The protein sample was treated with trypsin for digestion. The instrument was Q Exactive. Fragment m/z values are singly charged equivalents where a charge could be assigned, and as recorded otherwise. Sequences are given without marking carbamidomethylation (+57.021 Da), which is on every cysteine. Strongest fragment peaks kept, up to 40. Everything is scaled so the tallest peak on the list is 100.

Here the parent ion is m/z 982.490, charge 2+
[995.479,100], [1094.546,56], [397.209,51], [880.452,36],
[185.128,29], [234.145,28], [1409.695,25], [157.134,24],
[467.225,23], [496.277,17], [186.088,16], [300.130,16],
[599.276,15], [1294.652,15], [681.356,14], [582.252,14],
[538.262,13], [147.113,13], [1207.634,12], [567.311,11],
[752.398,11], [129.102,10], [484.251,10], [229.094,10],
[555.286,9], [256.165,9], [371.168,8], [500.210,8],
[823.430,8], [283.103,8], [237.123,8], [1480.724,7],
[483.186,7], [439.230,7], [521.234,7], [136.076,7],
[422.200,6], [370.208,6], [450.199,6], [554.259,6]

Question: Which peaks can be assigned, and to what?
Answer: y1-H2O 129.102, imm. Y 136.076, y1 147.113, a2 157.134, b2 185.128, AN internal 186.088, NN internal 229.094, y2 234.145, b3 256.165, ANN internal 300.130, b4 370.208, ANNA internal 371.168, y3 397.209, b5-NH3 467.225, b5 484.251, y4 496.277, b6-NH3 538.262, b6 555.286, y5 567.311, y6 681.356, y7 752.398, y8 823.430, y9 880.452, y10 995.479, y11 1094.546, y12 1207.634, y13 1294.652, y14 1409.695, y15 1480.724

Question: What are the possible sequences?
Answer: ALANNADSLVN[Deamidated]GAANAVYSK
Probability correct: 99%

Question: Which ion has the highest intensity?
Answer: m/z 995.479: y10, the last 10 residues (NGAANAVYSK), charge 1+.

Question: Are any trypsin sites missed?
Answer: No, none.

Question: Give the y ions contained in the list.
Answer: y1, y2, y3, y4, y5, y6, y7, y8, y9, y10, y11, y12, y13, y14 and y15.

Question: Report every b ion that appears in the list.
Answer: b2, b3, b4, b5 and b6.